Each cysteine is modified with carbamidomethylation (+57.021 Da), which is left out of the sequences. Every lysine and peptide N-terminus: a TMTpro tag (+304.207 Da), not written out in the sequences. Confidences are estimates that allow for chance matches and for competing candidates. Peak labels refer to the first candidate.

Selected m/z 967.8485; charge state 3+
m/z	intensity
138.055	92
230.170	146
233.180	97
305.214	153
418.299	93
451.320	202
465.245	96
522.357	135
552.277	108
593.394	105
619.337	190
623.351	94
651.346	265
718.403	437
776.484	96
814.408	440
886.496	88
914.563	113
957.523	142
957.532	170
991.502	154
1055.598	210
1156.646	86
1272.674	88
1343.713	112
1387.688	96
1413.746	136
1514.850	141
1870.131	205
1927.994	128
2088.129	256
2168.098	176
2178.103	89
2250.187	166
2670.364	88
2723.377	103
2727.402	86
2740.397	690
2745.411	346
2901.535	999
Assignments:
451.320,y_1+
522.357,y_2+
593.394,y_3+
1514.850,y_8+
2088.129,y_13+
465.245,b_1+
552.277,b_2+
651.346,b_3+
814.408,b_4+
1387.688,b_9+
2178.103,b_13+
623.351,a_3+
2901.535,precursor+
305.214,cleaved tag
Peptide: CSVYPLTFDKNEN[+0.9840]MAAK, 0.55; alternatively CSVYPLTFDKN[+0.9840]ENMAAK, 0.40
Too few site-determining ions to place the modification firmly.
Measured neutral mass: 2900.524 Da

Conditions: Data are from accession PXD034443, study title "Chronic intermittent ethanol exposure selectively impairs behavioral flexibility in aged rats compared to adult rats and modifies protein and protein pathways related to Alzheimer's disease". Sample organism: Rattus norvegicus. Sample details: material: hippocampus; time: aged (70 weeks old at start); tmt mix: ethanol gavage and water gavage rats; fraction: 8. The proteins were cleaved with trypsin. MS/MS acquired on Q Exactive HF.